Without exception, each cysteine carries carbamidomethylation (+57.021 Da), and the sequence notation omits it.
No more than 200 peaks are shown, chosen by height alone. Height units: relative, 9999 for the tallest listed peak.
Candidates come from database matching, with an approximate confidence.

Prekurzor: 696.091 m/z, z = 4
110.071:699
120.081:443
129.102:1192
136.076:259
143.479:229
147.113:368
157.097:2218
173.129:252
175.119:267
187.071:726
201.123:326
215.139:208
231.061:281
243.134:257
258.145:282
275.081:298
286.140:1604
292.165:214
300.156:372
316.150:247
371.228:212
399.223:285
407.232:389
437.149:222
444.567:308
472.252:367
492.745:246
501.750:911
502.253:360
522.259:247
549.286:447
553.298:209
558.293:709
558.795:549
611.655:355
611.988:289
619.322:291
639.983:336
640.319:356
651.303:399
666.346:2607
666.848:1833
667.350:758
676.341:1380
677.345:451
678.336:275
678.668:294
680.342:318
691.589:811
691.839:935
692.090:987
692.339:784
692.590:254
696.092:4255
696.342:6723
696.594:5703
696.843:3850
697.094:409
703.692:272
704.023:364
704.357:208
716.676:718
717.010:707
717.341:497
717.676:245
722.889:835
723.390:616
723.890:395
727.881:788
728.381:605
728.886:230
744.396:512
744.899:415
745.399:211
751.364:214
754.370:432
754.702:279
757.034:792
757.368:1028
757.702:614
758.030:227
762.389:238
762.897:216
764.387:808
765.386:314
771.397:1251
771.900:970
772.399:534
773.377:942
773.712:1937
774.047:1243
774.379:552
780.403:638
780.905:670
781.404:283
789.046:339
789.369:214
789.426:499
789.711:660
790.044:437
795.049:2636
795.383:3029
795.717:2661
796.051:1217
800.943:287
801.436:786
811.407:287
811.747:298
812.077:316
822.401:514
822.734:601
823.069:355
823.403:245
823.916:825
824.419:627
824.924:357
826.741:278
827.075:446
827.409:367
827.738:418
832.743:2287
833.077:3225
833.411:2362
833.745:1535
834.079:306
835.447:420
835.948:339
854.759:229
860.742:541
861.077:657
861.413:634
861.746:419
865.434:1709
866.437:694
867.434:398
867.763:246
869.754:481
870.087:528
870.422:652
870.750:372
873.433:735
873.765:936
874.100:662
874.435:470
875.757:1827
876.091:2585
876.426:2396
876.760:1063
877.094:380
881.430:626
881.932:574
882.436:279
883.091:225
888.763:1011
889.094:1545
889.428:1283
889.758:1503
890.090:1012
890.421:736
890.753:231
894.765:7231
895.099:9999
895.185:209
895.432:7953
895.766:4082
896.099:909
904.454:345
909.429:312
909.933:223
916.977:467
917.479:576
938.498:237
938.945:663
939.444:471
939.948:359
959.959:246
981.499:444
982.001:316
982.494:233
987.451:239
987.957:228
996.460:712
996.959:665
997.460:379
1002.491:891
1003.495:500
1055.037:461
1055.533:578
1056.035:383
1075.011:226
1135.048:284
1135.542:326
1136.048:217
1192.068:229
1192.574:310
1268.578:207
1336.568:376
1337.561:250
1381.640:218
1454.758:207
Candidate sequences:
1. VGELNCFEYKSPLEIHTIEDM[Oxidation]IK - confident
Modified residues: oxidation on M21
Chemical formula: C123H193N29O40S2
Explained intensity: 68%
Cleavages seen: 19 of 22
Protein: Condensin complex subunit dpy-26 (dpy-26, G5EGE9)
Location: 67-89
Measured neutral mass: 2780.335 Da
Peaks accounted for:
895.099 y22³⁺ iso1
895.432 y22³⁺ iso2
894.765 y22³⁺
696.342 precursor⁴⁺ iso1
696.594 precursor⁴⁺ iso2
696.092 precursor⁴⁺
895.766 y22³⁺ iso3
696.843 precursor⁴⁺ iso3
833.077 y20³⁺ iso1
795.383 y19³⁺ iso1
795.717 y19³⁺ iso2
795.049 y19³⁺
876.091 y21³⁺ iso1
876.426 y21³⁺ iso2
833.411 y20³⁺ iso2
832.743 y20³⁺
157.097 b2
875.757 y21³⁺
865.434 y7
286.140 b3
833.745 y20³⁺ iso3
771.397 y13²⁺
796.051 y19³⁺ iso3
129.102 a2
876.760 y21³⁺ iso3
757.368 y18³⁺ iso1
692.090 precursor-NH3⁴⁺ iso1
771.900 y13²⁺ iso1
691.839 precursor-NH3⁴⁺
501.750 y8²⁺
1002.491 y8
691.589 precursor-H2O⁴⁺
764.387 y6
757.034 y18³⁺
727.881 y12²⁺
801.436 y7-CH4SO
692.339 precursor-NH3⁴⁺ iso2
187.071 internal GE
558.293 y9²⁺
110.071 imm. H
866.437 y7 iso1
881.430 b15-H2O²⁺
757.702 y18³⁺ iso2
728.381 y12²⁺ iso1
1055.533 y17²⁺ iso1
917.479 y15²⁺ iso1
881.932 b15-H2O²⁺ iso1
558.795 y9²⁺ iso1
772.399 y13²⁺ iso2
1003.495 y8 iso1
916.977 y15²⁺
1055.037 y17²⁺
549.286 y9-H2O²⁺
981.499 y16²⁺
120.081 imm. F
835.447 y14²⁺
651.303 y5
867.434 y7 iso2
407.232 y3
1056.035 y17²⁺ iso2
300.156 internal GEL
147.113 y1
704.023 y17³⁺ iso1
502.253 y8²⁺ iso1
611.655 y15³⁺
835.948 y14²⁺ iso1
1135.542 y18²⁺ iso1
982.001 y16²⁺ iso1
765.386 y6 iso1
1192.574 y19²⁺ iso1
275.081 internal NC
611.988 y15³⁺ iso1
399.223 b4
1135.048 y18²⁺
258.145 a3
882.436 b15-H2O²⁺ iso2
703.692 y17³⁺
136.076 imm. Y
243.134 internal EL
692.590 precursor-NH3⁴⁺ iso3
522.259 y4
492.745 y8-H2O²⁺
762.389 y13-H2O²⁺
938.498 y8-CH4SO
728.886 y12²⁺ iso2
1192.068 y19²⁺
758.030 y18³⁺ iso3
437.149 internal CFE
1136.048 y18²⁺ iso2
762.897 y13-H2O²⁺ iso1
292.165 internal YK
371.228 a4
704.357 y17³⁺ iso2
215.139 internal TI
1454.758 y12

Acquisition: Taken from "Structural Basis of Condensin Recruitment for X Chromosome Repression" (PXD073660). The sample analysed here came from Caenorhabditis elegans. Conditions of this sample: treatment: BS3 cross-linking; dose: 0.5 mM BS3; extract: in-gel trypsin digest of cross-linked bands. Proteolysis: trypsin. Spectra from Orbitrap Ascend.